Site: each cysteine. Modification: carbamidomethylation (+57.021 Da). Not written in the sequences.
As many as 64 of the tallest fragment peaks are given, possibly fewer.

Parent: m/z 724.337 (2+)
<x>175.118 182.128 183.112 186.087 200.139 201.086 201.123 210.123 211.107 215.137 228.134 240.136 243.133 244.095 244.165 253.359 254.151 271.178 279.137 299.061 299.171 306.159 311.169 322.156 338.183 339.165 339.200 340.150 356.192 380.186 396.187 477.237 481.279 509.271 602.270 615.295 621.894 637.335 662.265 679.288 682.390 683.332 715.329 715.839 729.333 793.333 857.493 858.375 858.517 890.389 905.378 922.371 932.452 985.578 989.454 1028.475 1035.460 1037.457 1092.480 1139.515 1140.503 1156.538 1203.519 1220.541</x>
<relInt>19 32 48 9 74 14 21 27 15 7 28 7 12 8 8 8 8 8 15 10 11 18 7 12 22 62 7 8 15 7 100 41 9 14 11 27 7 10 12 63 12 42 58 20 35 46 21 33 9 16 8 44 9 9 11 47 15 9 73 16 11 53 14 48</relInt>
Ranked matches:
- QVQGLENPM(ox)EMR (prob. 0.65)
- QVQGLENPMEM(ox)R (prob. 0.30)
Same sequence; the site is what is uncertain.
Measured neutral mass: 1446.659 Da
Interpreted peaks (top candidate): 175.118 = y1 | 186.087 = QG internal | 200.139 = a2 | 210.123 = b2-H2O | 211.107 = b2-NH3 | 215.137 = LE-CO internal | 228.134 = b2 | 243.133 = LE internal | 244.095 = EN internal | 299.171 = QGL internal | 306.159 = y2 | 338.183 = b3-H2O | 339.165 = b3-NH3 | 356.192 = b3 | 396.187 = b4-NH3 | 509.271 = b5-NH3 | 615.295 = y5-CH4SO | 637.335 = b6-H2O | 662.265 = y5-NH3 | 679.288 = y5 | 715.329 = precursor-H2O²⁺ | 729.333 = y6-CH4SO | 793.333 = y6 | 858.375 = y7-CH4SO | 922.371 = y7 | 1028.475 = y9-CH4SO | 1035.460 = y8 | 1092.480 = y9 | 1156.538 = y10-CH4SO | 1203.519 = y10-NH3 | 1220.541 = y10

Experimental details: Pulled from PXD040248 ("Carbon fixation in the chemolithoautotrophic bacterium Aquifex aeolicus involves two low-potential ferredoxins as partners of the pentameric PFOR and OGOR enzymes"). The biological source of the sample is Aquifex aeolicus. Experimental condition: strain: VF5; material: cells; medium: SME mineral medium with thiosulfate under H2/CO2; time: late exponential phase; extract: total protein extract (5% SDS), S-Trap digestion. Digested with trypsin. Fragment spectra were generated by HCD and measured on Q Exactive.